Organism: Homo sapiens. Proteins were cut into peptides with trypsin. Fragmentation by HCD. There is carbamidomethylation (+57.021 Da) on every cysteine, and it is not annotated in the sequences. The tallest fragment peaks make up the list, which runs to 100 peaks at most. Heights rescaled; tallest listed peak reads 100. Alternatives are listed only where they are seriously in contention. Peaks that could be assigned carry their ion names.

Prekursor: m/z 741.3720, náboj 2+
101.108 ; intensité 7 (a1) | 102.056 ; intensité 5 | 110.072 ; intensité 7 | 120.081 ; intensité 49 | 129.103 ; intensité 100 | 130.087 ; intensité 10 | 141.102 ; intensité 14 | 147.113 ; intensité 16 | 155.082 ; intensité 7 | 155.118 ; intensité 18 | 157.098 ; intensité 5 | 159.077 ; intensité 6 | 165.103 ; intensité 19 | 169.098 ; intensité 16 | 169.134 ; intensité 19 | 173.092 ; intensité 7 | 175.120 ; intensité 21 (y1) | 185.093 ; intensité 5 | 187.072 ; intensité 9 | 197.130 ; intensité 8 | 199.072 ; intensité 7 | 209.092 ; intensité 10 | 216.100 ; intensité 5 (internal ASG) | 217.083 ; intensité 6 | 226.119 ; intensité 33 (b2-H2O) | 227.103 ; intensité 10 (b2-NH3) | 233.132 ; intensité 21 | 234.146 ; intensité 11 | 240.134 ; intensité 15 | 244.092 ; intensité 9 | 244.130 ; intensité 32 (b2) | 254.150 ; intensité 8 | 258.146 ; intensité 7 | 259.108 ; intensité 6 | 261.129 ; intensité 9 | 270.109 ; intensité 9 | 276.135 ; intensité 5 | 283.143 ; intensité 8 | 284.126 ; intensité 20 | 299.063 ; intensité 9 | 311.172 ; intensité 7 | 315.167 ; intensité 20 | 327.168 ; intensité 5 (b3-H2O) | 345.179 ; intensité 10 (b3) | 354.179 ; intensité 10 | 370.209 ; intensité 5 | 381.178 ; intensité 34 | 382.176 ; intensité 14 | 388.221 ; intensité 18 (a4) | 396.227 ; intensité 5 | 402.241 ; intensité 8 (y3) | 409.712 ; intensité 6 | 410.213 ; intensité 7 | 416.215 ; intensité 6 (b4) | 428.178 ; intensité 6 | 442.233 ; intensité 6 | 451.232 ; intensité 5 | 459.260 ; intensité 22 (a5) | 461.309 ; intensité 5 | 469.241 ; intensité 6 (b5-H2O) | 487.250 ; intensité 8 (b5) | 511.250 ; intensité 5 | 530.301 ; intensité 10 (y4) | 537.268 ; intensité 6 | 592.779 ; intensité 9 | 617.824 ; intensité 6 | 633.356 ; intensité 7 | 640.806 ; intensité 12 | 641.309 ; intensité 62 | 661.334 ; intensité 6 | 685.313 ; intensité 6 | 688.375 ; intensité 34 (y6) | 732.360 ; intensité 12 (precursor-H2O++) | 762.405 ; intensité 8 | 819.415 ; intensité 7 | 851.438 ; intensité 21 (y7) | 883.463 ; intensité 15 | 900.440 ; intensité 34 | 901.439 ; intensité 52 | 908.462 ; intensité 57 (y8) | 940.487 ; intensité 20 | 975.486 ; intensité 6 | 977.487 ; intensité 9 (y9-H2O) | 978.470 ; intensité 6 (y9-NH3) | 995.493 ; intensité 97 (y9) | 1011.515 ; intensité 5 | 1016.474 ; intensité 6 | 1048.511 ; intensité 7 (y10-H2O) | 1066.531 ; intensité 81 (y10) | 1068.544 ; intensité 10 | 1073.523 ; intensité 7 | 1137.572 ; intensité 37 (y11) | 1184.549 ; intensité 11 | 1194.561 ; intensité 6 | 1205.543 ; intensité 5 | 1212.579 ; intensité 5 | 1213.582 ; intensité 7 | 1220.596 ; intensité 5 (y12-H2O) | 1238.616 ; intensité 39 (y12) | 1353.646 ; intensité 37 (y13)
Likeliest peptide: KDTAASGYGTQNIR
Assignment confidence: secure, 99%
PTMs: none
Formula: C61H100N20O23
Calculated mass: 1480.7270 Da
Precursor mass error: +1.6 ppm
Protein match: Nitric oxide synthase-interacting protein (NOSIP, Q9Y314)
Protein's organism: Homo sapiens
Observed mass: 1480.729 Da